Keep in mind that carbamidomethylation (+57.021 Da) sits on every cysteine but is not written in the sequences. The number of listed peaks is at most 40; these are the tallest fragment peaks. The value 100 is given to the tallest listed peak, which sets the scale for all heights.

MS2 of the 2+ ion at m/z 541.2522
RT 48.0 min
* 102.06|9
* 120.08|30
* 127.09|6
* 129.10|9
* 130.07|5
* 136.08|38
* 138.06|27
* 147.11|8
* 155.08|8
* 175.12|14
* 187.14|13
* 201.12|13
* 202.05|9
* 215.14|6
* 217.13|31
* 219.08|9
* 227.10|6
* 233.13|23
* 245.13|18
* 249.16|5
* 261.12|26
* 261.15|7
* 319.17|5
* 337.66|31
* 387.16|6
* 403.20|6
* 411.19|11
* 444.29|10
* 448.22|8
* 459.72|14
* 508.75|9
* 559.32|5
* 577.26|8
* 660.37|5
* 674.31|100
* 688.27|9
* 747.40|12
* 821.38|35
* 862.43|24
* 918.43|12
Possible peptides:
1) YPFPEEGSR 99%
Monoisotopic mass: 1080.4876 Da; Mass error: +2.1 ppm; Matched intensity: 67%; Bond coverage: 7 of 8; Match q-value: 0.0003; Observed mass: 1080.490 Da; Residues whose order the peaks leave open: G7-S8
Ion assignments: immonium E = 102.06, immonium F = 120.08, immonium Y = 136.08, y_1 = 175.12, internal PF-28 = 217.13, internal PE = 227.10, a_2 = 233.13, internal PF = 245.13, b_2 = 261.12, y_3 = 319.17, y_6^2 = 337.66, y_7^2 = 411.19, y_4 = 448.22, y_8^2 = 459.72, y_5 = 577.26, y_6 = 674.31, y_7 = 821.38, y_8 = 918.43

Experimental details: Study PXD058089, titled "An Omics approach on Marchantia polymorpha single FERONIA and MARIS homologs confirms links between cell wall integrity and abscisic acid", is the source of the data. Biological source: Marchantia polymorpha. Conditions of this sample: run type: fraction series; material: thallus with rhizoids; pooled conditions: Tak-1, Tak-2, Mpfer-1, Mpmri-1; extract: strong cation exchange fractionation; fraction: SCX fraction 5. Peptides were generated by digestion with trypsin. Mass spectrometer Q Exactive Plus, fragmentation HCD.